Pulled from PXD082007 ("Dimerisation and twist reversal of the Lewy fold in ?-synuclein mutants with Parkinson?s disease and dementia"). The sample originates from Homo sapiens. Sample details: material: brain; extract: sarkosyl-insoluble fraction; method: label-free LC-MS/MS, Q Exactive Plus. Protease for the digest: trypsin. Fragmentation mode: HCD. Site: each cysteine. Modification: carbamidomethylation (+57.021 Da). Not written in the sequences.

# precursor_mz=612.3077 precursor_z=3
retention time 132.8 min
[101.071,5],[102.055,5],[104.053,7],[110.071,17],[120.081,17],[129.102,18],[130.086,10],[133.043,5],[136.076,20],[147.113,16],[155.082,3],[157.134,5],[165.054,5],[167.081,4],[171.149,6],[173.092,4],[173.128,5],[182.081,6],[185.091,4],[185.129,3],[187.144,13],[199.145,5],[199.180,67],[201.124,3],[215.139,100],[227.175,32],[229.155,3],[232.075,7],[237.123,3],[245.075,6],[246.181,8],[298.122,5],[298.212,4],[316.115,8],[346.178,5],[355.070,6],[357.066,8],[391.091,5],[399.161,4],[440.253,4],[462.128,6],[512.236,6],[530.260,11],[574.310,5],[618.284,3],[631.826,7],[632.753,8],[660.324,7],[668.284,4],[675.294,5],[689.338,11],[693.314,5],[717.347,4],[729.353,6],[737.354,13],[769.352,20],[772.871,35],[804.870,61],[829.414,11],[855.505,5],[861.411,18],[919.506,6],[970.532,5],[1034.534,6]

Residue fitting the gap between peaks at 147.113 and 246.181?
Delta = 99.068; match: valine (V) (residue mass 99.068).

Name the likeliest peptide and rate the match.
ILACDDLDEAARM[Oxidation]VVK [very high, 99%]

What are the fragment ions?
199.180 is a2 | 804.870 is y14^2 | 772.871 is y14-CH4SO^2 | 227.175 is b2 | 769.352 is y13^2 | 129.102 is y1-H2O | 861.411 is y15^2 | 147.113 is y1 | 737.354 is y13-CH4SO^2 | 689.338 is y12^2 | 829.414 is y15-CH4SO^2 | 130.086 is y1-NH3 | 246.181 is y2 | 316.115 is internal DEA | 104.053 is M immonium | 631.826 is y11^2 | 462.128 is internal ACDD | 919.506 is y8 | 1034.534 is y9 | 391.091 is internal CDD | 133.043 is C(cam) immonium | 970.532 is y9-CH4SO | 574.310 is y10^2 | 346.178 is internal M[Oxidation]VV | 102.055 is E immonium | 173.128 is y3^2 | 855.505 is y8-CH4SO | 298.212 is b3 | 229.155 is y2-NH3